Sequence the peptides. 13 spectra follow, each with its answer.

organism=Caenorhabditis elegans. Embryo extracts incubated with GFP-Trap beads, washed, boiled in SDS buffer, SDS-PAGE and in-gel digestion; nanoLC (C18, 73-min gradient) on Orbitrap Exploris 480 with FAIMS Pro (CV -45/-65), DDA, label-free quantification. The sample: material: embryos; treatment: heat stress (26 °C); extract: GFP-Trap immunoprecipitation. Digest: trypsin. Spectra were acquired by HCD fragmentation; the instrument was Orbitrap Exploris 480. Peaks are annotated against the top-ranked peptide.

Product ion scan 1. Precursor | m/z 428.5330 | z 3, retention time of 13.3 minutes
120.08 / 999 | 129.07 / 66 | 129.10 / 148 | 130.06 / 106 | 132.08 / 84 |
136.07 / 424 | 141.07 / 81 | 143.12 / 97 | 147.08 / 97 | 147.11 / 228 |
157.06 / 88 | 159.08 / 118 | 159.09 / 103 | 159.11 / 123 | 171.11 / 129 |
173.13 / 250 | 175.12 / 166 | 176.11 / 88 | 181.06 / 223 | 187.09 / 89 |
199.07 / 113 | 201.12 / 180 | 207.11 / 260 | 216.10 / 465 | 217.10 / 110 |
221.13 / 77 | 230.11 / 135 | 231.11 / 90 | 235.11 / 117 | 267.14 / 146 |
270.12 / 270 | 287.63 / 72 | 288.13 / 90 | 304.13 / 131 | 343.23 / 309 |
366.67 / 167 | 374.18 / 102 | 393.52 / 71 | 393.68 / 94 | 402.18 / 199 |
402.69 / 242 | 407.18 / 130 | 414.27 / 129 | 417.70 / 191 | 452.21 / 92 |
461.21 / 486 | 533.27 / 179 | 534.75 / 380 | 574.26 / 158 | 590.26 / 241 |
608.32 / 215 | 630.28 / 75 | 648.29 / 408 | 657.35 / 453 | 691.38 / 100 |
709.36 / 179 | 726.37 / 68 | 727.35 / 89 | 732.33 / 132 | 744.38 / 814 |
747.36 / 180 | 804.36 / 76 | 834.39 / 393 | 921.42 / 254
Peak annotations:
147.11 → y1+ +K
533.27 → y4+ +DRD
267.14 → y4++
648.29 → y5+ +D
747.36 → y6+ +V
374.18 → y6++
834.39 → y7+ +S
417.70 → y7++
921.42 → y8+ +S
461.21 → y8++
534.75 → y9++ +F
216.10 → b2+ +SQ
129.10 → y1-H2O+
630.28 → y5-H2O+
452.21 → y8-H2O++
590.26 → y10-NH3++
199.07 → b2-NH3+
120.08 → immonium F
Ranked matches:
1. SQFSSVDDRDK (almost certain, 99%)

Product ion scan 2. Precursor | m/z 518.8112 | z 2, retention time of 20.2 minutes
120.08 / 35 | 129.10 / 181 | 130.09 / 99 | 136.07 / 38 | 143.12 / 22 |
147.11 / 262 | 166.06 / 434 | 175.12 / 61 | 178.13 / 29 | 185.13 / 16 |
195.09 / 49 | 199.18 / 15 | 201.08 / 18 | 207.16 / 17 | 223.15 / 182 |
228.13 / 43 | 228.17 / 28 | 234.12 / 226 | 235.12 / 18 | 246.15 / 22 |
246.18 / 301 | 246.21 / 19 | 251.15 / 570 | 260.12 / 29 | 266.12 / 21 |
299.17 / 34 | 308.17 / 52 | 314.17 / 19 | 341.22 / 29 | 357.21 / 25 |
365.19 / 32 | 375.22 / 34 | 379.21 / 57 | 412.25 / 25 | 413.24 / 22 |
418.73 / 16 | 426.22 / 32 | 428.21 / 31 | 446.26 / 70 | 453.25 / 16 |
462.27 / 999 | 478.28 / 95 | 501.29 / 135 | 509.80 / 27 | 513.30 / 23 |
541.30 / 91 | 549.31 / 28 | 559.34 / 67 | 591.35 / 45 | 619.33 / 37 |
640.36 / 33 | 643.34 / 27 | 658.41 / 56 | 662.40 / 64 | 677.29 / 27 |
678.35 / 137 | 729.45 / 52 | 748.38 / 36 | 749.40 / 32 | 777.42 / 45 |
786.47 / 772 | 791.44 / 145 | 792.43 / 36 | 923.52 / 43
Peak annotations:
147.11 → y1+ +K
246.18 → y2+ +V
375.22 → y3+ +E
446.26 → y4+ +A
559.34 → y5+ +I
658.41 → y6+ +V
729.45 → y7+ +A
786.47 → y8+ +G
923.52 → y9+ +H
462.27 → y9++
251.15 → b2+ +IH
308.17 → b3+ +G
379.21 → b4+ +A
478.28 → b5+ +V
591.35 → b6+ +I
791.44 → b8+ +AE
129.10 → y1-H2O+
130.09 → y1-NH3+
228.17 → y2-H2O+
357.21 → y3-H2O+
223.15 → a2+
509.80 → p-H2O++
185.13 → int(IA)
195.09 → int(HG)
201.08 → int(AE)
228.13 → int(GAV)
266.12 → int(HGA)
314.17 → int(IAE)
341.22 → int(GAVI)
365.19 → int(HGAV)
413.24 → int(VIAE)
Ranked matches:
1. IHGAVIAEVK (almost certain, 99%)

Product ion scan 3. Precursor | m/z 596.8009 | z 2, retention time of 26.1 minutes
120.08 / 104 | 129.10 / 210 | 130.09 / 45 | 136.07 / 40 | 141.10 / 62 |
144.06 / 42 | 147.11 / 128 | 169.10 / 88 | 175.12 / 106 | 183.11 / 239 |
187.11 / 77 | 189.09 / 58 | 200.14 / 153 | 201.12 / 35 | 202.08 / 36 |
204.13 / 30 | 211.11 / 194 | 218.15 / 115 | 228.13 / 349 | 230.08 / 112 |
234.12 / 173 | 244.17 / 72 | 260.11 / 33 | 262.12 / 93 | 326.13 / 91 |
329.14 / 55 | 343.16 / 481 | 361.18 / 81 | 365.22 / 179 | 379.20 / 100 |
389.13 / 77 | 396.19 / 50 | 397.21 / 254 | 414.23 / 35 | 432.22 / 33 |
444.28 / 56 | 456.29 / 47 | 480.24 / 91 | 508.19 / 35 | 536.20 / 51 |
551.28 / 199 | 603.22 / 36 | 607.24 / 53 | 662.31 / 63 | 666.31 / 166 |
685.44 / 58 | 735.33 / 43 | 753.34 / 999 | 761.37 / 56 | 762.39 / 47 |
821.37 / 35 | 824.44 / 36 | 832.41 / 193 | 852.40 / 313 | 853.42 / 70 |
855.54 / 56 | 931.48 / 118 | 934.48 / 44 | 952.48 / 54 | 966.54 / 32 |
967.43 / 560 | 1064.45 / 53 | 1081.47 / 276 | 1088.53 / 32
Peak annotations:
175.12 → y1+ +R
662.31 → y5+
832.41 → y7+ +AV
931.48 → y8+ +V
262.12 → b2+ +NF
361.18 → b3+ +V
432.22 → b4+ +A
761.37 → b7+ +VTE
234.12 → a2+
120.08 → immonium F
Ranked matches:
1. NFVAVTEQER (highly likely, 90%)

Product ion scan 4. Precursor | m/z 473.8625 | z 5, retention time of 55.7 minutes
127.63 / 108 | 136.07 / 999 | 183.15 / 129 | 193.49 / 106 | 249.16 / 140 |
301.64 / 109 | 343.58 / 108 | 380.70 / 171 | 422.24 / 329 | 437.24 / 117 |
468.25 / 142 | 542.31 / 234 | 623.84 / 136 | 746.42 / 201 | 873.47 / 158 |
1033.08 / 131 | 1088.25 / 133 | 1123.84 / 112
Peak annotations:
746.42 → y6+
422.24 → y7++ +P
380.70 → b7++
873.47 → b8+ +I
437.24 → b8++
542.31 → b10++ +PL
623.84 → b11++ +Y
468.25 → y4-H2O+
136.07 → immonium Y
Ranked matches:
1. GPFLHAHIPLYLYPFLHTTK (highly likely, 90%)

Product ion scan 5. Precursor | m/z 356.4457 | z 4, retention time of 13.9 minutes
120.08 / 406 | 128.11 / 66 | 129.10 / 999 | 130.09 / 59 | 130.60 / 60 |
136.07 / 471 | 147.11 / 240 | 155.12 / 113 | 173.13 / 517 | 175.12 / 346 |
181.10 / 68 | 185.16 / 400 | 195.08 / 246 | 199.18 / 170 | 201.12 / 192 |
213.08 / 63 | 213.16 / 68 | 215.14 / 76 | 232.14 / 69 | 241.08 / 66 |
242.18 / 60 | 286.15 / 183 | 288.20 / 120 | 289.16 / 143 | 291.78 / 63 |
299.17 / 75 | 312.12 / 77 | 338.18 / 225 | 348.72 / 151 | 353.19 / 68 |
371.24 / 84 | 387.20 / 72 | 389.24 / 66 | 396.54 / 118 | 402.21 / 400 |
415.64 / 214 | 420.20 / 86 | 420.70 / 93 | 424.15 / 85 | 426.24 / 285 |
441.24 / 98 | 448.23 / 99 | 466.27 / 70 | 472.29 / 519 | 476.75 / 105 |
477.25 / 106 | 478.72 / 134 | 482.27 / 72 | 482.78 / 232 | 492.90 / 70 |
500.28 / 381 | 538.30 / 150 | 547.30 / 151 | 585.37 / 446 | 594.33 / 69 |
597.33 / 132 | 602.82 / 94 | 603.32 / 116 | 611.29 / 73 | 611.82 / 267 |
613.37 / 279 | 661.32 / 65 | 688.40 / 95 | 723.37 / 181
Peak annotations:
175.12 → y1+ +R
338.18 → y2+ +Y
466.27 → y3+ +K
594.33 → y4+ +Q
723.37 → y5+ +E
426.24 → y6++ +K
482.78 → y7++ +L
547.30 → y8++ +E
611.82 → y9++ +E
441.24 → y10+++ +V
201.12 → b2+ +TV
289.16 → y4-NH3++
353.19 → y5-H2O++
538.30 → y8-H2O++
602.82 → y9-H2O++
603.32 → y9-NH3++
173.13 → a2+
136.07 → immonium Y
Ranked matches:
1. TVEELKEQKYR (almost certain, 99%)

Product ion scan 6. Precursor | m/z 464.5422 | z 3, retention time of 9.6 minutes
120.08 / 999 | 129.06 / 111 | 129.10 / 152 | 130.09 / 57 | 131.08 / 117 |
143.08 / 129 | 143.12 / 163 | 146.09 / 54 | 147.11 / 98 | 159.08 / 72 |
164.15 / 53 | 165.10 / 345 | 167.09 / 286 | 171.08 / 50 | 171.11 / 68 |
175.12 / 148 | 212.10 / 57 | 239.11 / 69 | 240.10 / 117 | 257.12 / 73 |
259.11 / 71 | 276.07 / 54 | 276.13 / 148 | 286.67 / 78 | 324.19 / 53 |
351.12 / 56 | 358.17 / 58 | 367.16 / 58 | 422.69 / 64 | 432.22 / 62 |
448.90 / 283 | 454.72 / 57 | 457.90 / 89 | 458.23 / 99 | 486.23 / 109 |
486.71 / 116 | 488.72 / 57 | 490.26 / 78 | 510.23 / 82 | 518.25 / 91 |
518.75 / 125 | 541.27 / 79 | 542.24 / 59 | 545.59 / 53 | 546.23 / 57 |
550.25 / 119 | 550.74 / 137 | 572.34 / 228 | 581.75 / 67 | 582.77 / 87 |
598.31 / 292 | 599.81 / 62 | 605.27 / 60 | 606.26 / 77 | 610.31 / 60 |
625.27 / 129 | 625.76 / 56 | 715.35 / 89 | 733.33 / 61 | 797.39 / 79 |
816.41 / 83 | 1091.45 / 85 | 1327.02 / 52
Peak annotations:
147.11 → y1+ +K
572.34 → y5+
286.67 → y5++
816.41 → y7+ +DE
488.72 → y8++ +C(cam)
1091.45 → y9+ +D
546.23 → y9++
581.75 → y10++ +A
625.27 → y11++ +S
143.08 → b2+ +AA
129.10 → y1-H2O+
130.09 → y1-NH3+
212.10 → b3-H2O+
Ranked matches:
1. AASADC(cam)DEPEAKK (almost certain, 99%)

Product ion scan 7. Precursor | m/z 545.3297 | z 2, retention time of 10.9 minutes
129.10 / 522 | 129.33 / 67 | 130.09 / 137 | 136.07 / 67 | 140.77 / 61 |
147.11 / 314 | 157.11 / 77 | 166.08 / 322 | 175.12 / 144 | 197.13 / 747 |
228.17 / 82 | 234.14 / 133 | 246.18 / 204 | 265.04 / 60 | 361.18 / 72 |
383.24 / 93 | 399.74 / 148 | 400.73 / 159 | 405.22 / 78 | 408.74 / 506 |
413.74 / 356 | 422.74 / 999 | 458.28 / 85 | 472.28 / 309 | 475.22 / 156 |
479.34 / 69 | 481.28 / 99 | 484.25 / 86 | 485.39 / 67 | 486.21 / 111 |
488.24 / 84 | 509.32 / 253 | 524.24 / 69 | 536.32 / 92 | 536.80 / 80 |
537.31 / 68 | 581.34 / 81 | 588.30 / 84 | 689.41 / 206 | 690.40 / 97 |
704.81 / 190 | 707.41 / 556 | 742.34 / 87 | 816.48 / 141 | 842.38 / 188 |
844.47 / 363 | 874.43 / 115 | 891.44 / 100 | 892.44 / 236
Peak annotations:
147.11 → y1+ +K
246.18 → y2+ +V
383.24 → y3+ +H
581.34 → y5+ +PT
509.32 → b5+
707.41 → b7+ +PT
844.47 → b8+ +H
422.74 → b8++
472.28 → b9++ +V
129.10 → y1-H2O+
130.09 → y1-NH3+
228.17 → y2-H2O+
689.41 → b7-H2O+
413.74 → b8-H2O++
816.48 → a8+
536.32 → p-H2O++
Ranked matches:
1. RAPLAPTHVK (highly likely, 90%)

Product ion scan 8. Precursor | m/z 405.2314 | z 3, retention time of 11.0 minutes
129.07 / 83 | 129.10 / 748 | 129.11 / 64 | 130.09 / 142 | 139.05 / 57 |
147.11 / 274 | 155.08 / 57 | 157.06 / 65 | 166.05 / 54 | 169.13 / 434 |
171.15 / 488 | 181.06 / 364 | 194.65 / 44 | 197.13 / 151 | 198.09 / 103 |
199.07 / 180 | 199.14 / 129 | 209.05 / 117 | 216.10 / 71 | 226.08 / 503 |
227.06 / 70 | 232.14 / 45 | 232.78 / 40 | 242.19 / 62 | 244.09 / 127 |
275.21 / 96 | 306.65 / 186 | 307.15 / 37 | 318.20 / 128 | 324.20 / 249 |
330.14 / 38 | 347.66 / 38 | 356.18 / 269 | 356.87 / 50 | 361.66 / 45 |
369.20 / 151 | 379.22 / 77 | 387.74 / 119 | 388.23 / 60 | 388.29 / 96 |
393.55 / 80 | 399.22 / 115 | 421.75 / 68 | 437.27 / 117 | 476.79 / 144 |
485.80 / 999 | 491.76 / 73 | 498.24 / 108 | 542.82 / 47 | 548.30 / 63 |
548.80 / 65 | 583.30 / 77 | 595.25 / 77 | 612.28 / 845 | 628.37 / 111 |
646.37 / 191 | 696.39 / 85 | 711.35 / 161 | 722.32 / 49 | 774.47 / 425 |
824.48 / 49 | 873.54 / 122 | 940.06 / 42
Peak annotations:
147.11 → y1+ +K
275.21 → y2+ +K
388.29 → y3+ +I
194.65 → y3++
646.37 → y5+ +EE
774.47 → y6+ +K
387.74 → y6++
873.54 → y7+ +V
437.27 → y7++
485.80 → y8++ +P
324.20 → y8+++
542.82 → y9++ +N
244.09 → b2+ +EN
129.10 → y1-H2O+
130.09 → y1-NH3+
628.37 → y5-H2O+
379.22 → y6-NH3++
476.79 → y8-H2O++
226.08 → b2-H2O+
227.06 → b2-NH3+
216.10 → a2+
399.22 → p-H2O+++
583.30 → int(PVKEE)
696.39 → int(PVKEEI)
Ranked matches:
1. ENPVKEEIKK (almost certain, 99%)

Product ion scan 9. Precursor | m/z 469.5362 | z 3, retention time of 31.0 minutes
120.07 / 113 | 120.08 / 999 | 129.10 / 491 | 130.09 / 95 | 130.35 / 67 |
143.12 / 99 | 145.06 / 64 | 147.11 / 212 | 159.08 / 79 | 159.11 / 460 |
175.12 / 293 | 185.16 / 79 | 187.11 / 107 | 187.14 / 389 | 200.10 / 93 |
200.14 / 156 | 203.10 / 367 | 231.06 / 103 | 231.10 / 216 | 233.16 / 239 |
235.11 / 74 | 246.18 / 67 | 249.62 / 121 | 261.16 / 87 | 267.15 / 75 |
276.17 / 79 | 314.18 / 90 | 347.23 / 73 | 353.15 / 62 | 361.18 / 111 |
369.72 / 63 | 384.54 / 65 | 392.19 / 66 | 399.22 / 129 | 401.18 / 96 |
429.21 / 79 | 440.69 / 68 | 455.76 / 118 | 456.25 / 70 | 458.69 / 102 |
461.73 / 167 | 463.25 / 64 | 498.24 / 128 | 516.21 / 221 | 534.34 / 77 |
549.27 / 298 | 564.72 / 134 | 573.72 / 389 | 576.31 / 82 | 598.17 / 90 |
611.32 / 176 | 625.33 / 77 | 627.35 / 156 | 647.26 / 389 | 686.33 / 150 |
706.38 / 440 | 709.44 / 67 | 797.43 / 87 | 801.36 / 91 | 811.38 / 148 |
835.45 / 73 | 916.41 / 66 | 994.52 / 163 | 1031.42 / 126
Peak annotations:
175.12 → y1+ +R
276.17 → y2+ +T
549.27 → y4+ +SW
686.33 → y5+ +H
801.36 → y6+ +D
401.18 → y6++
458.69 → y7++ +D
1031.42 → y8+ +D
516.21 → y8++
573.72 → y9++ +D
647.26 → y10++ +F
261.16 → b2+ +LF
564.72 → y9-H2O++
233.16 → a2+
120.08 → immonium F
Ranked matches:
1. LFDDDDHSWTR (almost certain, 99%)

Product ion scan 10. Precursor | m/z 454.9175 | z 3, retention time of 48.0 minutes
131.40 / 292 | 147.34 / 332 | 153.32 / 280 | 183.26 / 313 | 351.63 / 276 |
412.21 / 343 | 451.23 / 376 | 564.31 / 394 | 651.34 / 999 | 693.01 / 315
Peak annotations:
451.23 → y3+ +FER
564.31 → y4+ +L
651.34 → y5+ +S
Ranked matches:
1. AAIAGLSQSLFER (highly likely, 90%)

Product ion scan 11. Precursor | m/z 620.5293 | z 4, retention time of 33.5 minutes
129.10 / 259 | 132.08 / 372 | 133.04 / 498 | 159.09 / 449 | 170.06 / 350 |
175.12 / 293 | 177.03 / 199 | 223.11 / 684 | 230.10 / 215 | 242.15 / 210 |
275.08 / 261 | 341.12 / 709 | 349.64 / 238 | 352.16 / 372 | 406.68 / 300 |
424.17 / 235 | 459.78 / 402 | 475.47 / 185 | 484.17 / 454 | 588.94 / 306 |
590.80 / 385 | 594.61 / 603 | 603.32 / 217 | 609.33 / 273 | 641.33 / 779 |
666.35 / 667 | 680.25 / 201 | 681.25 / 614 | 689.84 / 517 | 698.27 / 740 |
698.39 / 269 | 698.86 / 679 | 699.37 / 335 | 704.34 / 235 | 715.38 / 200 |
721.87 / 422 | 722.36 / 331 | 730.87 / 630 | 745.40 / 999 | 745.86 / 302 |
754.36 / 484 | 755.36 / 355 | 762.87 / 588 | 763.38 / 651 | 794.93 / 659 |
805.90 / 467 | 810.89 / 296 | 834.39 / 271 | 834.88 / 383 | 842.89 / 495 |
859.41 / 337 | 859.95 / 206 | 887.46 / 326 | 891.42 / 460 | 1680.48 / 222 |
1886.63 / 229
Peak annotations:
175.12 → y1+ +R
459.78 → y7++
590.80 → y9++ +M(ox)D
641.33 → y10++ +T
762.87 → y12++ +EN
842.89 → y13++ +C(cam)
891.42 → y14++ +P
594.61 → y14+++
484.17 → b3+ +WC(cam)H
698.27 → b5+ +VD
349.64 → b5++
609.33 → y10-CH4SO++
689.84 → y11-NH3++
730.87 → y12-CH4SO++
754.36 → y12-NH3++
810.89 → y13-CH4SO++
834.39 → y13-NH3++
680.25 → b5-H2O+
352.16 → int(HVD)
133.04 → immonium C(cam)
159.09 → immonium W
Ranked matches:
1. WC(cam)HVDPC(cam)ENTM(ox)DRPLLYTR (highly likely, 90%)

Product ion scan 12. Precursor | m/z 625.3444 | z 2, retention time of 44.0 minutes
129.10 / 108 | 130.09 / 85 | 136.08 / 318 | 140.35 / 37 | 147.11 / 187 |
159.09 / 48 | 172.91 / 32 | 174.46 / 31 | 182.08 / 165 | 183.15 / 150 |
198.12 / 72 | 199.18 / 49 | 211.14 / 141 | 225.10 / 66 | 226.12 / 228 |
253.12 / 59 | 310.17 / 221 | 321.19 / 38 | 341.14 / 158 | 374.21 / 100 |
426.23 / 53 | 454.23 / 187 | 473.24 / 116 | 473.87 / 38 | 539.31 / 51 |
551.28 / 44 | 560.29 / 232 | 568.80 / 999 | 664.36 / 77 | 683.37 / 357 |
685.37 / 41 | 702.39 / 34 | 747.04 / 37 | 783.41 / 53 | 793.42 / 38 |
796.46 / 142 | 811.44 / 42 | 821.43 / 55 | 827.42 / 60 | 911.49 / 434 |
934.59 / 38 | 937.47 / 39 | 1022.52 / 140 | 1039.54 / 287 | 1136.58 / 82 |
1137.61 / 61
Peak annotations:
147.11 → y1+ +K
310.17 → y2+ +Y
473.24 → y3+ +Y
683.37 → y5+ +PI
796.46 → y6+ +L
911.49 → y7+ +D
1039.54 → y8+ +Q
1136.58 → y9+ +P
568.80 → y9++
211.14 → b2+ +LP
454.23 → b4+ +QD
664.36 → b6+ +LP
129.10 → y1-H2O+
130.09 → y1-NH3+
1022.52 → y8-NH3+
560.29 → y9-NH3++
321.19 → b3-H2O+
183.15 → a2+
426.23 → a4+
198.12 → int(PQ-CO)
226.12 → int(PQ)
341.14 → int(PQD)
374.21 → int(PIY)
551.28 → int(PQDLP)
136.08 → immonium Y
Ranked matches:
1. LPQDLPIYYK (almost certain, 99%)

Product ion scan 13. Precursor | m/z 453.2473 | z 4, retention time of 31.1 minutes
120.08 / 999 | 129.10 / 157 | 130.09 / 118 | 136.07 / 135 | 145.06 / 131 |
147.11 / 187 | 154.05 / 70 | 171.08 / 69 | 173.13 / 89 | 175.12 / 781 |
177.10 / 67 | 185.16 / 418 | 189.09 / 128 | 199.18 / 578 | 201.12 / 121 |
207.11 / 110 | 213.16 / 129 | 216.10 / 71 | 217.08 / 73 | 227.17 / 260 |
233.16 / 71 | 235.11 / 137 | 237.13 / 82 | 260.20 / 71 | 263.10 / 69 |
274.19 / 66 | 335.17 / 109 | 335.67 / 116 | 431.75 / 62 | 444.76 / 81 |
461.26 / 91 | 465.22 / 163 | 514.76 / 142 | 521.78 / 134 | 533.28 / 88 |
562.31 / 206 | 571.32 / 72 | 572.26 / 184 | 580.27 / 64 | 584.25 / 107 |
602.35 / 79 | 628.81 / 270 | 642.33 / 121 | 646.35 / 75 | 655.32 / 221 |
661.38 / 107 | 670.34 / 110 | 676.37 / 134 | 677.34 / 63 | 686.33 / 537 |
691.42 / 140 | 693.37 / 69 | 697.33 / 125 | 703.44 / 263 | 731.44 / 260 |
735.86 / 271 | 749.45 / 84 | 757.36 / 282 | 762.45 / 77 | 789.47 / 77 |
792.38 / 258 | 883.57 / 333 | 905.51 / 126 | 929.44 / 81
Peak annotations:
175.12 → y1+ +R
655.32 → y6+
792.38 → y7+ +H
929.44 → y8+ +H
465.22 → y8++
514.76 → y9++ +V
572.26 → y10++ +D
628.81 → y11++ +L
686.33 → y12++ +D
735.86 → y13++ +V
227.17 → b2+ +IL
199.18 → a2+
Ranked matches:
1. ILIVDLDVHHGHGTQR (almost certain, 99%)